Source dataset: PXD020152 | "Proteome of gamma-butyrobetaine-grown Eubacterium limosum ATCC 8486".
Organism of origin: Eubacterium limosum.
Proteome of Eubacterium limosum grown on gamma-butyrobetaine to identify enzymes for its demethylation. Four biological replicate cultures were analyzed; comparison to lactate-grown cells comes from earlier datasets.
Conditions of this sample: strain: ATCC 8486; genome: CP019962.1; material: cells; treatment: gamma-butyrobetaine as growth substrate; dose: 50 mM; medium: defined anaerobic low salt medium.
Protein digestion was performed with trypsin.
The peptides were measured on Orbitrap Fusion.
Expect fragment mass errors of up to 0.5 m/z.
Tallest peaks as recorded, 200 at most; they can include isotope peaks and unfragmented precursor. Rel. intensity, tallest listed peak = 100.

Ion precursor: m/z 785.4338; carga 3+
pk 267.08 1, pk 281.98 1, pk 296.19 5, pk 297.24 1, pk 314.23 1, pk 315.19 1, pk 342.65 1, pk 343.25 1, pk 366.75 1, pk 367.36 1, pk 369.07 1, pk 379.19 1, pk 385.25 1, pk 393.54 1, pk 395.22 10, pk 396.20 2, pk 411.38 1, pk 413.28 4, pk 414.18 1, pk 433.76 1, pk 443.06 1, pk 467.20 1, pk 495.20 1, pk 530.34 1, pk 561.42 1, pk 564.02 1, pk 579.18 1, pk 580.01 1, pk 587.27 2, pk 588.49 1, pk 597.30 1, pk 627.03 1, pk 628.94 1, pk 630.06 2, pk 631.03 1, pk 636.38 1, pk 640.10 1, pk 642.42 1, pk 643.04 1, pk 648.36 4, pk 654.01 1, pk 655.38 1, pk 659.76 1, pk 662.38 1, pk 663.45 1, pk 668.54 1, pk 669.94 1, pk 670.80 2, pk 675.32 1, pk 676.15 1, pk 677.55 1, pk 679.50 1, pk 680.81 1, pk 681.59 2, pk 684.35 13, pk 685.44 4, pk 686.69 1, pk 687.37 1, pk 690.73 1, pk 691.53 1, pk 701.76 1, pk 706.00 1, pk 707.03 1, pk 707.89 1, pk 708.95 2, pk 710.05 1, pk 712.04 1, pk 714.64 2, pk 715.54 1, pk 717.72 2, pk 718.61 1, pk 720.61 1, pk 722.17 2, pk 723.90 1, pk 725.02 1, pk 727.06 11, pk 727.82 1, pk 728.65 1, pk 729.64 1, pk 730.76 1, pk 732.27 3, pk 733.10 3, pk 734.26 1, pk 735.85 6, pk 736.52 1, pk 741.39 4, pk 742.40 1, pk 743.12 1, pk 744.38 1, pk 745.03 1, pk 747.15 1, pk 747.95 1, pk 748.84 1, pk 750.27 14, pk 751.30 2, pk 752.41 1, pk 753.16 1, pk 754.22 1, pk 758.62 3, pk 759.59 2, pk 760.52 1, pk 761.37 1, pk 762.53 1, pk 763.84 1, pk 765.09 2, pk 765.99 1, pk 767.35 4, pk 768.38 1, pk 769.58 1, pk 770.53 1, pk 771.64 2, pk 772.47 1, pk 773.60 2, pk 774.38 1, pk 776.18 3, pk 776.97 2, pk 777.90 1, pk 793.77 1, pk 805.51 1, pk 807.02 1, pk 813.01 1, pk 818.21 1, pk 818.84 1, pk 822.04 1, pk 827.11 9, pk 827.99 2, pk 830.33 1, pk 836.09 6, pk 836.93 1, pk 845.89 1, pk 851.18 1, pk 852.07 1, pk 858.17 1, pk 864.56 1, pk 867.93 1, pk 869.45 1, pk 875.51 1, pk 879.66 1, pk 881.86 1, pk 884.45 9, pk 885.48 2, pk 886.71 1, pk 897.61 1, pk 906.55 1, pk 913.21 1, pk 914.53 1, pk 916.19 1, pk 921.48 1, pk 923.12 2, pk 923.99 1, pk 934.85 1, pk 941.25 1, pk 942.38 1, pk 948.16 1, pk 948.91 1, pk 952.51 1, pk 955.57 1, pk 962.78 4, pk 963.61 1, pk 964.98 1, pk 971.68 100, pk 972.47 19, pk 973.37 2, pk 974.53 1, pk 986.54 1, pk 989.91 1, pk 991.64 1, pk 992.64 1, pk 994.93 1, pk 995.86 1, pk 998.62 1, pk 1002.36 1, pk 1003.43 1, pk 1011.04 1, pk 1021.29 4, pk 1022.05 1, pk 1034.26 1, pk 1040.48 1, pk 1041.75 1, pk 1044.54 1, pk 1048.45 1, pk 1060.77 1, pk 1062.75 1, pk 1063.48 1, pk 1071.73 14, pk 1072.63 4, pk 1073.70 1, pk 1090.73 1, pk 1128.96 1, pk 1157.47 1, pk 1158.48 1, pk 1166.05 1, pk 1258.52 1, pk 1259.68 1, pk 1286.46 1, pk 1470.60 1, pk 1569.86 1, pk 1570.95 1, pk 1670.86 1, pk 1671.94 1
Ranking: {"VLTVPSGYRPEASIVTPGAQGVR": "99%"}
Cleavages seen: 5 of 22
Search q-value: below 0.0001
Matched peaks: y19^2+ 971.68; y21^2+ 1071.73; y7 684.35; b14-H2O^2+ 727.06; b4-H2O 395.22; y9 884.45; b16-H2O^2+ 827.11; b16^2+ 836.09; b14^2+ 735.85; b3-H2O 296.19; y19^3+ 648.36; y7 13C 685.44; y20^2+ 1021.29; y8-H2O 767.35; b4 413.28; y9 13C 885.48; b4-H2O 13C 396.20; y8-H2O 13C 768.38; b4 13C 414.18